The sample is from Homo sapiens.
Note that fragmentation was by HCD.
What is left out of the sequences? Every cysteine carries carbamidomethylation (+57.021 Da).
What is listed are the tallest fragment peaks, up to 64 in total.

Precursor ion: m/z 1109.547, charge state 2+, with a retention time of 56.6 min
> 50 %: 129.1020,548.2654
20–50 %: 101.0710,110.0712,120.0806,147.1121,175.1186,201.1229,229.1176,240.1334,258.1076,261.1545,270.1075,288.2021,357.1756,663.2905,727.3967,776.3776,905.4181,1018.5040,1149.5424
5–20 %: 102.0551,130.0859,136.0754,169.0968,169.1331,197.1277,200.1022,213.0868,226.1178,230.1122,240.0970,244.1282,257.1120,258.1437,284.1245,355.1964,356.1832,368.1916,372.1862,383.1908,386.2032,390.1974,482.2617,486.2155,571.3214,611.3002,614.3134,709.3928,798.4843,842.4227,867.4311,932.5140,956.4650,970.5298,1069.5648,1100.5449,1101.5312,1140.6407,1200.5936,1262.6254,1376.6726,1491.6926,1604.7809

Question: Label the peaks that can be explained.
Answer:
- y1, 147.1121
- y2, 261.1545
- y3, 390.1974
- y5, 548.2654
- y6, 663.2905
- y7, 776.3776
- y8, 905.4181
- y9, 1018.5040
- y10, 1149.5424
- y11, 1262.6254
- y12, 1376.6726
- y13, 1491.6926
- y14, 1604.7809
- b2, 229.1176
- b3, 357.1756
- b4, 486.2155
- b5, 614.3134
- b6, 727.3967
- b7, 842.4227
- b8, 956.4650
- b10, 1200.5936
- y1-H2O, 129.1020
- y1-NH3, 130.0859
- y2-NH3, 244.1282
- y3-H2O, 372.1862
- b6-H2O, 709.3928
- a2, 201.1229
- prec-H2O++, 1100.5449
- int EQ-CO, 230.1122
- int EQ-H2O, 240.0970
- int EK-H2O, 240.1334
- int EQ, 258.1076
- int EK, 258.1437
- int QEK-H2O, 368.1916
- int QEK, 386.2032
- immonium Q, 101.0710
- immonium E, 102.0551

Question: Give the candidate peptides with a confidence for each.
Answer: VEQEKLDNLMLELDGTENK
Assignment confidence: 99%
Other possibilities: none

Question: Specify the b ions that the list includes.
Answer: b2, b3, b4, b5, b6, b7, b8 and b10.

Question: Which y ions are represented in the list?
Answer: y1, y2, y3, y5, y6, y7, y8, y9, y10, y11, y12, y13 and y14.

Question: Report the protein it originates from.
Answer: Gamma-enolase (ENO2, P09104), residues 85 to 103.

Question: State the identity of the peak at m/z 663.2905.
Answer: The signal at m/z 663.2905 is annotated y6: the last 6 residues (DGTENK), charge 1+.